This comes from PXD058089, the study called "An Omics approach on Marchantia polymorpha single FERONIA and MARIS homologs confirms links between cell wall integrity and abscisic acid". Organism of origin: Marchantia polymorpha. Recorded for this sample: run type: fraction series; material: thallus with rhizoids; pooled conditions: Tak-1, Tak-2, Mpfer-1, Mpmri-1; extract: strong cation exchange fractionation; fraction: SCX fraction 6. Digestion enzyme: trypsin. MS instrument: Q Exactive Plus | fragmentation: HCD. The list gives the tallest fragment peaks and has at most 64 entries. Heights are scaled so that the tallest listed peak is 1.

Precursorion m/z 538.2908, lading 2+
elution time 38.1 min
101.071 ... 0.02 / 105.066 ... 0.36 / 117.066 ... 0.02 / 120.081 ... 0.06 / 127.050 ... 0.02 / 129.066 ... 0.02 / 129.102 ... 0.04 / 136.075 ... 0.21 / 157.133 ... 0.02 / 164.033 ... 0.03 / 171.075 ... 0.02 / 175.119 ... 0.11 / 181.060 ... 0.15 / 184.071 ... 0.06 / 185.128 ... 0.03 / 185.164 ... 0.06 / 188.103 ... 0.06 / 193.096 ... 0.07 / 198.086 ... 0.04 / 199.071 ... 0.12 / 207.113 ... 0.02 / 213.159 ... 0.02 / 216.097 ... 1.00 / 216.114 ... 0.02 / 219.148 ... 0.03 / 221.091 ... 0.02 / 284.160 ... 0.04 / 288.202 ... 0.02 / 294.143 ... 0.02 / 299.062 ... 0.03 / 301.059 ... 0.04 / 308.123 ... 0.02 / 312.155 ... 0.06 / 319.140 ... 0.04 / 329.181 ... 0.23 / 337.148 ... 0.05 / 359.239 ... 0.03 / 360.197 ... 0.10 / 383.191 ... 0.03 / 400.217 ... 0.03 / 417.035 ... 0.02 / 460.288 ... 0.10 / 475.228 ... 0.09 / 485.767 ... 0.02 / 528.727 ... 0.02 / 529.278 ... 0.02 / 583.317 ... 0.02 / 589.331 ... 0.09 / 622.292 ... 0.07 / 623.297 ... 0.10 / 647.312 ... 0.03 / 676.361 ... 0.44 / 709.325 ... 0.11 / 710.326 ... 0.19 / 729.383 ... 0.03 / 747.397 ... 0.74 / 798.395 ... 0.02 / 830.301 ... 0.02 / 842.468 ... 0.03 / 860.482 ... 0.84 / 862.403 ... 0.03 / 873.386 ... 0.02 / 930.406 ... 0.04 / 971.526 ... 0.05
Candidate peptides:
1. SQLASETALR - 99%
Formula: C44H78N14O17 | Theoretical neutral mass: 1074.5669 Da | Mass error: +0.1 ppm | Bonds covered: 8 of 9 | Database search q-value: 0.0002 | Measured neutral mass: 1074.567 Da | Residues the ladder does not order: S1-Q2
Matched peaks:
101.071  Imm-Q
157.133  internal-LA-CO
175.119  y1
185.128  internal-LA
188.103  a2
198.086  b2-H2O
199.071  b2-NH3
216.097  b2
288.202  y2
312.155  b3-NH3
329.181  b3
359.239  y3
383.191  b4-NH3
400.217  b4
460.288  y4
485.767  y9-H2O^2
589.331  y5
676.361  y6
729.383  y7-H2O
747.397  y7
842.468  y8-H2O
860.482  y8